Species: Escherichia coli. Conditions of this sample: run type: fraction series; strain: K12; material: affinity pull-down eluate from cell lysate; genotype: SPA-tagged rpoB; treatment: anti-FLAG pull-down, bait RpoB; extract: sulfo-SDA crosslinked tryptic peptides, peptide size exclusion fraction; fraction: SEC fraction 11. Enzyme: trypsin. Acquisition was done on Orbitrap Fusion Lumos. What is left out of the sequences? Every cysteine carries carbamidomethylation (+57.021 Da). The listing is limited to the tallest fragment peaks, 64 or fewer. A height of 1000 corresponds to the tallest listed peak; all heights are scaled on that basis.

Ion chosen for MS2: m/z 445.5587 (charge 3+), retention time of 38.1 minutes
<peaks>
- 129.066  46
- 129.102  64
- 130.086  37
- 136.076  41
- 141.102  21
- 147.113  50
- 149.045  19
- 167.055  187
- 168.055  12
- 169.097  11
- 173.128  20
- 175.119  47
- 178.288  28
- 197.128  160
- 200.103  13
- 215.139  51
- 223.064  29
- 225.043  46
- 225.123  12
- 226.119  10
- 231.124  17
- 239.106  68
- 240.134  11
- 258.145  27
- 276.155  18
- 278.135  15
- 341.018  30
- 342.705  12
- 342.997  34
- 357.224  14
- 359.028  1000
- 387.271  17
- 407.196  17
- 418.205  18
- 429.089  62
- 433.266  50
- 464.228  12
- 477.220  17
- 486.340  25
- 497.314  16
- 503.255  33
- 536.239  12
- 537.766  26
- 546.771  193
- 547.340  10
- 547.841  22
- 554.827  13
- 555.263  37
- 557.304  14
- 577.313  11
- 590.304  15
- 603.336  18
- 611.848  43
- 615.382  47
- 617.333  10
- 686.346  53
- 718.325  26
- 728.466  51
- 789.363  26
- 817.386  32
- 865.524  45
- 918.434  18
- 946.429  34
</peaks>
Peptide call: EISLRAEEMEK
Conf.: 99%
Other candidates: -
PTMs: none | Share of listed intensity explained: 17% | Backbone bonds with an ion: 6 of 10 | Source protein: Recombination-associated protein RdgC (rdgC, Q8XEA1) | Residues: 15-25
Ions assigned: 147.113 is y1 +K, 276.155 is y2 +E, 407.196 is y3 +M, 536.239 is y4 +E, 503.255 is y8(2+), 546.771 is y9(2+) +S, 129.102 is y1-18, 130.086 is y1-17, 258.145 is y2-18, 537.766 is y9-18(2+), 225.123 is b2-18, 215.139 is a2